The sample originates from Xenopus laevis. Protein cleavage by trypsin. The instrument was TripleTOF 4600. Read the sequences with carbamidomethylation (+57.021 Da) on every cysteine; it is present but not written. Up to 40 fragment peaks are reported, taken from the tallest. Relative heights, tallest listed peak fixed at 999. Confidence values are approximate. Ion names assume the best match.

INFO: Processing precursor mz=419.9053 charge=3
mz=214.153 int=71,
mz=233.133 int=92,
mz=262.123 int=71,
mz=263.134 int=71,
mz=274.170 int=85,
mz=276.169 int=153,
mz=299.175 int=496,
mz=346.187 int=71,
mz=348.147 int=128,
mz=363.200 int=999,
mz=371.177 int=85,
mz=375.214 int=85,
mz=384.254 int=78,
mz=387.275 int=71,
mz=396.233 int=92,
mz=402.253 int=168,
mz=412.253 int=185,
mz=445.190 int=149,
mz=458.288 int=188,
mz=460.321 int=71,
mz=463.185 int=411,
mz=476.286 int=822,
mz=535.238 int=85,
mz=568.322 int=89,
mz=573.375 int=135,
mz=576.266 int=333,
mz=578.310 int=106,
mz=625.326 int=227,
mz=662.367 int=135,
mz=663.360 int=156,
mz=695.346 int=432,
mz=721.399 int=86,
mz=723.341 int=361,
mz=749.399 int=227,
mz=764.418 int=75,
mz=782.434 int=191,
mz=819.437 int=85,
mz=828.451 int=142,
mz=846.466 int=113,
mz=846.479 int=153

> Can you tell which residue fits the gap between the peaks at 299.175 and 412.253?
The gap is 113.078, which matches leucine or isoleucine (L/I), residue mass 113.084.

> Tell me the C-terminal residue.
Arginine, R.

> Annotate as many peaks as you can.
- 276.169: y2 +TR
- 363.200: y3 +S
- 476.286: y4 +L
- 662.367: y5 +W
- 749.399: y6 +S
- 846.466: y7 +P
- 299.175: b3 +LGQ
- 412.253: b4 +L
- 782.434: b7 +PSW
- 828.451: y7-H2O
- 764.418: b7-H2O

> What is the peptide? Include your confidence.
LGQLPSWLSTR
Match confidence: 99%

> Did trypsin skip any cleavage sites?
Count: 0.

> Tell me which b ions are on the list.
b3, b4 and b7.

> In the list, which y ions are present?
y2, y3, y4, y5, y6 and y7.

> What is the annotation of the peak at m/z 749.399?
The peak at m/z 749.399 comes from y6, that is, the last 6 residues (SWLSTR), charge 1+.